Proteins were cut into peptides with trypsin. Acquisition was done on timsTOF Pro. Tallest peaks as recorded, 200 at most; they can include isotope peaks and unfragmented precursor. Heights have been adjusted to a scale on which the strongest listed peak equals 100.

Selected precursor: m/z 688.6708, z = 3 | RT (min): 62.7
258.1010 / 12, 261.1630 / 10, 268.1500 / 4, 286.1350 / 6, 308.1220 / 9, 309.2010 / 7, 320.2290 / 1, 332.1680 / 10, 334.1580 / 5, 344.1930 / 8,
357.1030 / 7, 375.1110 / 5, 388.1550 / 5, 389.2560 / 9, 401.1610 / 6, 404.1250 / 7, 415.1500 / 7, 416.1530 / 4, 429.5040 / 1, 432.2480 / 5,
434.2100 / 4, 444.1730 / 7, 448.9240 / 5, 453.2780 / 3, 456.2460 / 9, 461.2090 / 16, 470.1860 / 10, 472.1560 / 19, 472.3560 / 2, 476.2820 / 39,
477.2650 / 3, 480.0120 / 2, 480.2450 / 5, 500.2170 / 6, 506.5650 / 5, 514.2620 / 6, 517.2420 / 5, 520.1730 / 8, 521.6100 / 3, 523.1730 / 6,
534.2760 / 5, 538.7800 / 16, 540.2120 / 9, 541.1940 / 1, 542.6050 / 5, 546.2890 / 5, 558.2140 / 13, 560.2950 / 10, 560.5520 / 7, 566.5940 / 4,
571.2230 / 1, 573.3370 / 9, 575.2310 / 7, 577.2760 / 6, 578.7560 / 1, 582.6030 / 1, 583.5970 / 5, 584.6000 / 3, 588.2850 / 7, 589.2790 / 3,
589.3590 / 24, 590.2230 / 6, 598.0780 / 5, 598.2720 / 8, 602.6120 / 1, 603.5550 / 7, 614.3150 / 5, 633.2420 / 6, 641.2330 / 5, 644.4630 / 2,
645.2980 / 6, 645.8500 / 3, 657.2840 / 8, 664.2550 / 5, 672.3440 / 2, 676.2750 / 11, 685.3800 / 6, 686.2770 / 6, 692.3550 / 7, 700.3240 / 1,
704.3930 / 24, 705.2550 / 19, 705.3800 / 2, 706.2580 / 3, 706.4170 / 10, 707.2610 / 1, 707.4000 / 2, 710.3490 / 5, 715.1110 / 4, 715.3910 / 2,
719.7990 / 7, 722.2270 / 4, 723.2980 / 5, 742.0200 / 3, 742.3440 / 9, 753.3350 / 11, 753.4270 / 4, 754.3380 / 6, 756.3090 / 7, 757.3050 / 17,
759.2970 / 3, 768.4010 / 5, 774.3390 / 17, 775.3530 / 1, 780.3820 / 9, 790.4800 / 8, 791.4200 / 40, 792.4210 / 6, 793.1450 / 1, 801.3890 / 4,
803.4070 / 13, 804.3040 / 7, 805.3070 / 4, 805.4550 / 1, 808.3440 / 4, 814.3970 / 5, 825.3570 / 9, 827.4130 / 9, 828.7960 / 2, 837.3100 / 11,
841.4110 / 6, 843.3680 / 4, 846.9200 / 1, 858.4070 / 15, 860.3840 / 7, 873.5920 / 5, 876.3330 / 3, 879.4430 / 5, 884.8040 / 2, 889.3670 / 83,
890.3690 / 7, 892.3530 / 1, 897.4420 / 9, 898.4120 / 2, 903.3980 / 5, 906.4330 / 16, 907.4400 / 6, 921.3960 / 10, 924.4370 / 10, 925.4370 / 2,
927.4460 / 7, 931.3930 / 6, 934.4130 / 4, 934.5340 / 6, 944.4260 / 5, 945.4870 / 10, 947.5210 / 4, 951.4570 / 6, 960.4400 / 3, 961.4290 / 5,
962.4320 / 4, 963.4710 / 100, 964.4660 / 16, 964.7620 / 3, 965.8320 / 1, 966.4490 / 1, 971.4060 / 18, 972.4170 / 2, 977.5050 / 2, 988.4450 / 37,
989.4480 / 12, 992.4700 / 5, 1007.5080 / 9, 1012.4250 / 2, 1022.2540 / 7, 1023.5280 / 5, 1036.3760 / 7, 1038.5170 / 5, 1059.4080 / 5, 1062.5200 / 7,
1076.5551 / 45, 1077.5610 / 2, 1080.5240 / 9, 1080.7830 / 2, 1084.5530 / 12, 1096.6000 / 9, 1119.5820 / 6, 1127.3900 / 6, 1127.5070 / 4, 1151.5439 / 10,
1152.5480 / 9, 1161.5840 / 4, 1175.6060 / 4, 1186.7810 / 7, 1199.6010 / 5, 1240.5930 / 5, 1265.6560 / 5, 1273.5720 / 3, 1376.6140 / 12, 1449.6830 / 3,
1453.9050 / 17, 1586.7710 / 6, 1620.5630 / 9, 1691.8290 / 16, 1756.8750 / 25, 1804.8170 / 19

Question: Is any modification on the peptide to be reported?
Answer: Yes, the following: oxidation on M3.

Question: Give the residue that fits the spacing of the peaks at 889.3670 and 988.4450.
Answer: For a gap of 99.0780, the match is valine (V), with residue mass 99.0684.

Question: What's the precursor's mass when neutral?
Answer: (m/z − 1.00728) × 3 = 2062.991 Da.

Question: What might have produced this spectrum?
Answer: ALM(+15.99)QQGEDVLGDSDLSTLR
Estimated confidence: firm, 99%

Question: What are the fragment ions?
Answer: 389.26 [y3]; 476.28 [y4]; 589.36 [y5]; 704.39 [y6]; 791.42 [y7]; 906.43 [y8]; 963.47 [y9]; 1076.56 [y10]; 538.78 [y10++]; 1175.61 [y11]; 710.35 [y13++]; 332.17 [b3]; 588.29 [b5]; 645.30 [b6]; 774.34 [b7]; 889.37 [b8]; 988.45 [b9]; 1273.57 [b12]; 344.19 [y6-NH3++]; 1586.77 [y15-H2O]; 858.41 [y16-NH3++]; 757.31 [b7-NH3]; 924.44 [b9-CH4SO]; 971.41 [b9-NH3]; 960.44 [a9]; 375.11 [internal GDSD]; 517.24 [internal LM(+15.99)QQ]; 792.42 [y7 M+1]; 890.37 [b8 M+1]; 907.44 [y8 M+1]; 925.44 [b9-CH4SO M+1]; 964.47 [y9 M+1]; 972.42 [b9-NH3 M+1]; 989.45 [b9 M+1]; 1077.56 [y10 M+1]